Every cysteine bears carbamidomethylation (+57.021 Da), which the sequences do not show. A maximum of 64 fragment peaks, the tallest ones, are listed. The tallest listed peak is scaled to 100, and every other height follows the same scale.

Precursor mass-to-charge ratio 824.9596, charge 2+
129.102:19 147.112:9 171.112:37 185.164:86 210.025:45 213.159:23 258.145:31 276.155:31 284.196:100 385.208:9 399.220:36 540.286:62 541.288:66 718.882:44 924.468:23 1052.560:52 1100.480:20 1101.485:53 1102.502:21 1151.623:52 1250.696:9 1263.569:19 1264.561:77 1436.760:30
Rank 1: IVGEVVKDGYVTIEK
Confidence: 0.99
Alternatives: -
Modifications: none | Elemental formula: C75H125N17O24 | Bonds covered: 7 of 14 | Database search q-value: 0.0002 | Protein: Uncharacterized protein (PP_2277, Q88KL3) | Location: 63-77 | Species: Pseudomonas putida | Precursor neutral mass: 1647.905 Da | Order taken from the database: I1-V2, G3-E4, D8-I13
Labelled peaks:
y1-18	129.102
y1	147.112
a2	185.164
b2	213.159
y2-18	258.145
y2	276.155
VGEV internal	385.208
b4	399.220
y13(2+)	718.882
y8	924.468
y9	1052.560
y10	1151.623
y11	1250.696
y13	1436.760

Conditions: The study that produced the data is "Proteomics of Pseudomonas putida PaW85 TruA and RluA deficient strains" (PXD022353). The sample was taken from Pseudomonas putida KT2440. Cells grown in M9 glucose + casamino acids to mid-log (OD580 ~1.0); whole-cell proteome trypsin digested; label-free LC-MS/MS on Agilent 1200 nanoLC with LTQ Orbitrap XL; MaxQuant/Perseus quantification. Recorded for this sample: strain: PaW85 (KT2440 isogenic); material: whole cells; genotype: truA deletion; medium: M9 glucose + casamino acids; time: mid-log phase. Peptides were produced with trypsin as the protease. The mass spectrometer was LTQ Orbitrap XL.